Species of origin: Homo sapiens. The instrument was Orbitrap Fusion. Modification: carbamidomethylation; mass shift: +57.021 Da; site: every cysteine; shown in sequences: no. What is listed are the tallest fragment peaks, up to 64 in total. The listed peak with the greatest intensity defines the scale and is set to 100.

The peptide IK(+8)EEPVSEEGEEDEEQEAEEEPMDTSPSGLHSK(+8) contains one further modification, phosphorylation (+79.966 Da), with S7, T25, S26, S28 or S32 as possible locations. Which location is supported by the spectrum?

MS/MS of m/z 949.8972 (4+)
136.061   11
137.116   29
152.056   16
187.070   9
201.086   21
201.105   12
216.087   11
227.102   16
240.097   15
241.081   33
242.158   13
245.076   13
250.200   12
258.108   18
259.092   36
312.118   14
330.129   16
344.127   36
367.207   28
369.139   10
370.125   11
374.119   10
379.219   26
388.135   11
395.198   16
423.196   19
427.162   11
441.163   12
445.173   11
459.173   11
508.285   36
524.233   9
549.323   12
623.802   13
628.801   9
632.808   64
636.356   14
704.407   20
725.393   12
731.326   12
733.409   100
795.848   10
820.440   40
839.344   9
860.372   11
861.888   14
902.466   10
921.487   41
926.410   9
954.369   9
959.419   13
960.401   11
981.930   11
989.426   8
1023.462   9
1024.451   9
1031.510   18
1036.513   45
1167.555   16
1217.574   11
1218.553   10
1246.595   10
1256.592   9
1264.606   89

y12^2+ at 632.808, y10 at 1036.513 and y12 at 1264.606 can be explained by S7 but not by T25. A modification at S7 accounts for y12^2+ at 632.808, y10 at 1036.513 and y12 at 1264.606, whereas one at S26 does not. What is seen for y12^2+ at 632.808, y7 at 733.409 and y12 at 1264.606 fits S7 and does not fit S28. So it is S7: IK(+8)EEPVS(ph)EEGEEDEEQEAEEEPMDTSPSGLHSK(+8).

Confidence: 0.99
Marked peaks:
m/z 242.158: y2 +SK(+8)
m/z 379.219: y3 +H
m/z 549.323: y5 +GL
m/z 636.356: y6 +S
m/z 733.409: y7 +P
m/z 367.207: y7^2+
m/z 820.440: y8 +S
m/z 921.487: y9 +T
m/z 1036.513: y10 +D
m/z 1167.555: y11 +M
m/z 1264.606: y12 +P
m/z 632.808: y12^2+
m/z 861.888: y16^2+
m/z 926.410: y17^2+ +E
m/z 250.200: b2 +IK(+8)
m/z 508.285: b4 +EE
m/z 704.407: b6 +PV
m/z 137.116: y1-18
m/z 1246.595: y12-18
m/z 623.802: y12-18^2+
m/z 981.930: y18-17^2+
m/z 902.466: b8-98
m/z 1031.510: b9-98
m/z 1217.574: b11-98
m/z 731.326: b13-98^2+
m/z 795.848: b14-98^2+
m/z 860.372: b15-98^2+
m/z 187.070: int EG
m/z 201.086: int EA
m/z 227.102: int EP
m/z 240.097: int EQ-18
m/z 241.081: int EE-18
m/z 245.076: int ED
m/z 258.108: int EQ
m/z 259.092: int EE
m/z 312.118: int EAE-18
m/z 330.129: int EAE
m/z 344.127: int PMD
m/z 370.125: int EEE-18
m/z 374.119: int EED
m/z 388.135: int EEE
m/z 395.198: int K(+8)EE
m/z 445.173: int PMDT
m/z 459.173: int EAEE